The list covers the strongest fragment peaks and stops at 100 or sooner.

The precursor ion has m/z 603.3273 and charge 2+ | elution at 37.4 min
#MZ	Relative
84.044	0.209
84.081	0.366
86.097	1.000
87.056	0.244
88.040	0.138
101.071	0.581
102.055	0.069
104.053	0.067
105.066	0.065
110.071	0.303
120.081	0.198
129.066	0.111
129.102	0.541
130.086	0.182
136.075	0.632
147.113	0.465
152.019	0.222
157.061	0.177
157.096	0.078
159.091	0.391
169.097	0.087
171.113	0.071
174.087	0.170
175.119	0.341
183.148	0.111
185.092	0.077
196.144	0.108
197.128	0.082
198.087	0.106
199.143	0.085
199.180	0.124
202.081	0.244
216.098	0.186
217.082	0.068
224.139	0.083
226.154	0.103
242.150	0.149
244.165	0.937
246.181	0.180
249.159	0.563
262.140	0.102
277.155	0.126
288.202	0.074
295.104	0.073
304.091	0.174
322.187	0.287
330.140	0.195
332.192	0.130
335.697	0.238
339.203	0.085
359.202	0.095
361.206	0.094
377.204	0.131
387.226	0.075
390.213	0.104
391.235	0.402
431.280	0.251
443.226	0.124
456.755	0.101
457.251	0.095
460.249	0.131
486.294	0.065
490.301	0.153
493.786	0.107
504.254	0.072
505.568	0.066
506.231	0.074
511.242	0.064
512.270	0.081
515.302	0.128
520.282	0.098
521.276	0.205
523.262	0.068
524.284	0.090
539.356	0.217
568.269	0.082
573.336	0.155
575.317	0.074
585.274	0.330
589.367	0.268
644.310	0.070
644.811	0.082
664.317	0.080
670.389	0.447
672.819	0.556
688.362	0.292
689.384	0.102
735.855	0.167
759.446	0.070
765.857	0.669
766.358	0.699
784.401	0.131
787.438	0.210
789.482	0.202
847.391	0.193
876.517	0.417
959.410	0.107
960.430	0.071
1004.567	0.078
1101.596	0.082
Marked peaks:
  147.11 y1
  244.17 y2
  391.24 y3
  490.30 y4
  589.37 y5
  789.48 y7
  876.52 y8
  1004.57 y9
  202.08 b2
  330.14 b3
  129.10 y1-H2O
  130.09 y1-NH3
  226.15 y2-H2O
  493.79 y9-H2O++
  87.06 a1
  174.09 a2
  387.23 int(STVV)
  84.04 Q-NH3 immonium
  84.08 K-NH3 immonium
  101.07 Q immonium
  120.08 F immonium
ID: NSQSTVVVFPK (prob. 0.99)
Modifications: none
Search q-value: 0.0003
Neutral mass: 1204.640 Da

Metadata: Sample origin: Maribacter sp. MAR_2009_72. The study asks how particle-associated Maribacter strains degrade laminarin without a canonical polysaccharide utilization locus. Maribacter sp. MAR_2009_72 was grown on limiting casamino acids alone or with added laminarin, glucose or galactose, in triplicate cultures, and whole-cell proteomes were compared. Conditions of this sample: strain: MAR_2009_72 (DSM 29384); material: cells; medium: HaHa_100V with 0.3 g/L casamino acids; treatment: galactose; dose: 2 g/L; time: harvest at OD600 0.25. Proteins were proteolysed with trypsin. For these measurements the instrument was Q Exactive HF and fragmentation was done by HCD.